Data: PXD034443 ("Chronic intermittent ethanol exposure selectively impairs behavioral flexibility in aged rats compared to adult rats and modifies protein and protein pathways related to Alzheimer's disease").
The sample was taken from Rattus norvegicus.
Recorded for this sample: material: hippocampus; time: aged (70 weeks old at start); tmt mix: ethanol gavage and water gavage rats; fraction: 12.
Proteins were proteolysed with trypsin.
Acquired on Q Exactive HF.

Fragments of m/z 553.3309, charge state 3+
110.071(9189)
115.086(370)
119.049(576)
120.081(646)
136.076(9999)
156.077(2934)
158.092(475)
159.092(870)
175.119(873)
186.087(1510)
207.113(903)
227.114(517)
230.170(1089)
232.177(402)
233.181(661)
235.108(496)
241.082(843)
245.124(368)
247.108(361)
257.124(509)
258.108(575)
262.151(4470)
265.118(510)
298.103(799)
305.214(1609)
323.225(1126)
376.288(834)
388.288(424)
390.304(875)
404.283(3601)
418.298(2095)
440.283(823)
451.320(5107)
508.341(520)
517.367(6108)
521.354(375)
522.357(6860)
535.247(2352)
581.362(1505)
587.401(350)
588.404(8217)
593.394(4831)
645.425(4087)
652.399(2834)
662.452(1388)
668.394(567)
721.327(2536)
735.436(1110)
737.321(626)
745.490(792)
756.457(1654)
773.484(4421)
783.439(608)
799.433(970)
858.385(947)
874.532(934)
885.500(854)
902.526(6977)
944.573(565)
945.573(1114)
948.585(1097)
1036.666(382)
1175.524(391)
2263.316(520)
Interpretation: (tmtpro)-VLAGQEYAAK(tmtpro) (confidence 0.99)
PTMs: a TMTpro tag on the N-terminus and a TMTpro tag on K10 | Molecular formula: C63[13C]14H126N14[15N]4O21 | Calculated monoisotopic mass: 1656.9696 Da | Error: +0.8 ppm | Matched intensity: 58% | Cleavages seen: 9 of 9 | Protein: Calcium/calmodulin-dependent protein kinase type II subunit alpha (Camk2a, P11275) | Location: 33-42 | Species: Rattus norvegicus | Neutral mass: 1656.971 Da
Matched peaks:
imm(Y) 136.076
b3 588.404
b6 902.526
y2 522.357
b2 517.367
y1 451.320
y3 593.394
b5 773.484
b4 645.425
b1 404.283
y4 756.457
tag ion 305.214
internal-GQ 186.087
a6 874.532
internal-YA-CO 207.113
y5 885.500
a1 376.288
a5 745.490
internal-QE 258.108
internal-AGQ 257.124
internal-YA 235.108
internal-GQ-CO 158.092